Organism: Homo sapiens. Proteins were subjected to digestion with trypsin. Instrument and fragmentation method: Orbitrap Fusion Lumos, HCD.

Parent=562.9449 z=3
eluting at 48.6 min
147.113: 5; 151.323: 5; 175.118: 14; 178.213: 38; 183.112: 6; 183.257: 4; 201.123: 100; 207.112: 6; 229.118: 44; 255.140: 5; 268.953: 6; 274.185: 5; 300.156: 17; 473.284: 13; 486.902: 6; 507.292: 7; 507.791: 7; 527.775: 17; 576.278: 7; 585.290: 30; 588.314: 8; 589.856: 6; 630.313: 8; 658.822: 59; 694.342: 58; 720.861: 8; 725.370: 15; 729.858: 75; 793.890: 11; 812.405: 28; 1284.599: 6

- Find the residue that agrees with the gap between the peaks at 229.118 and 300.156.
  The difference is 71.038, which corresponds to alanine (A), residue mass 71.037.

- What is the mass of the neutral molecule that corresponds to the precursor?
  1685.813 Da, found by subtracting 1.00728 from the m/z and multiplying the difference by 3.

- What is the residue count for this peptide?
  14 residues in total.

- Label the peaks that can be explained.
  175.118  y1 +R
274.185  y2 +V
473.284  y4 +QA
588.314  y5 +D
725.370  y6 +H
812.405  y7 +S
527.775  y8²⁺ +K[GG]
585.290  y9²⁺ +D
658.822  y10²⁺ +F
694.342  y11²⁺ +A
729.858  y12²⁺ +A
229.118  b2 +DL
300.156  b3 +A
576.278  y9-H2O²⁺
720.861  y12-H2O²⁺
201.123  a2

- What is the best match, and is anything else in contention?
  - DLAAFDK[GG]SHDQAVR: secure, 99%